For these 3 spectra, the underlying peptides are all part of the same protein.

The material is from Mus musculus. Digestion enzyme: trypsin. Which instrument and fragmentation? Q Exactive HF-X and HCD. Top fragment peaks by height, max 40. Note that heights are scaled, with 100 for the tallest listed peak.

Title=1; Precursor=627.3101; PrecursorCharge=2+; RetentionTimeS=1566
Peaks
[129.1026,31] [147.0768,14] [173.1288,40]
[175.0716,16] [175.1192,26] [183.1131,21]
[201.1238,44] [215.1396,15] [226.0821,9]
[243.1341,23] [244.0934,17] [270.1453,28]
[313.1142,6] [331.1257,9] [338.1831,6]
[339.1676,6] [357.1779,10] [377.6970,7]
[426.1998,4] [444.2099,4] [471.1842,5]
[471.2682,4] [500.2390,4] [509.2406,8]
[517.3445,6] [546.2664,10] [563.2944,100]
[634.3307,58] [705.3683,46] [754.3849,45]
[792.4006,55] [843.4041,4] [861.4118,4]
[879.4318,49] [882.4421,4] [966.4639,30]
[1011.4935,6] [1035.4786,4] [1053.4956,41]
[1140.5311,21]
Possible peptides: {"LSSSSSAAPQYR": 0.99}
Interpreted peaks: 175.1192 (y1) | 338.1831 (y2) | 563.2944 (y4) | 634.3307 (y5) | 705.3683 (y6) | 792.4006 (y7) | 879.4318 (y8) | 966.4639 (y9) | 1053.4956 (y10) | 1140.5311 (y11) | 201.1238 (b2) | 546.2664 (y4-17) | 1035.4786 (y10-18) | 183.1131 (b2-18) | 270.1453 (b3-18) | 357.1779 (b4-18) | 444.2099 (b5-18) | 173.1288 (a2) | 147.0768 (int. SS-28) | 175.0716 (int. SS)

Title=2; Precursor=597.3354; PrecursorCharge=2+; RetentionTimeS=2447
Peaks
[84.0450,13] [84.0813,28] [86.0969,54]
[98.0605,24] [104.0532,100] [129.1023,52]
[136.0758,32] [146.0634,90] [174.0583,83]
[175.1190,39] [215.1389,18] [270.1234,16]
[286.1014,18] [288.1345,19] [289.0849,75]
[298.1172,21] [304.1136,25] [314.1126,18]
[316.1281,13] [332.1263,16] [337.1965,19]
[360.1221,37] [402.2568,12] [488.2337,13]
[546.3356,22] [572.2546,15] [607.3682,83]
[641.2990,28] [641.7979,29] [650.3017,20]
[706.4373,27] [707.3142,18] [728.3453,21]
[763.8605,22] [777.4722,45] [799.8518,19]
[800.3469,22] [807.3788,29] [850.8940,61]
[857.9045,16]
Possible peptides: {"SDTLAVPVHVR": 0.99}
Interpreted peaks: 175.1190 (y1) | 607.3682 (y5) | 706.4373 (y6) | 777.4722 (y7) | 304.1136 (b3) | 488.2337 (b5) | 286.1014 (b3-18) | 86.0969 (L/I immonium)

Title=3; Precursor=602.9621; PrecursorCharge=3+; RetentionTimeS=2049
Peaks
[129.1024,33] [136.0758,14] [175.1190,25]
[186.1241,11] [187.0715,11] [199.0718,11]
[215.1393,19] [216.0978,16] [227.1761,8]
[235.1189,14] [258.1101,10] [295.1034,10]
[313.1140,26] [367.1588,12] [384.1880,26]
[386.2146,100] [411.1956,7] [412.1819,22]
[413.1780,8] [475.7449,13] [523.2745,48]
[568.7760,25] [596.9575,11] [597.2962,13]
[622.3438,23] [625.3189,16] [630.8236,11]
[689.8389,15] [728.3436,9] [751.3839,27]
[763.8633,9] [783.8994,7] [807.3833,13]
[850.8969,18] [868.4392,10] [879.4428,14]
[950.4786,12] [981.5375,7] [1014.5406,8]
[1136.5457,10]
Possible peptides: {"QSNVELGEAQEVHPGGR": 0.99}
Interpreted peaks: 175.1190 (y1) | 386.2146 (y4) | 523.2745 (y5) | 622.3438 (y6) | 751.3839 (y7) | 879.4428 (y8) | 950.4786 (y9) | 475.7449 (y9^2) | 1136.5457 (y11) | 568.7760 (y11^2) | 625.3189 (y12^2) | 689.8389 (y13^2) | 216.0978 (b2) | 199.0718 (b2-17) | 313.1140 (b3-17) | 411.1956 (b4-18) | 412.1819 (b4-17) | 596.9575 (parent-18^3) | 187.0715 (int. GE) | 235.1189 (int. HP) | 258.1101 (int. QE) | 597.2962 (parent-18^3+i)

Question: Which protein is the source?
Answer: Protein Shroom3 (Shroom3, Q9QXN0).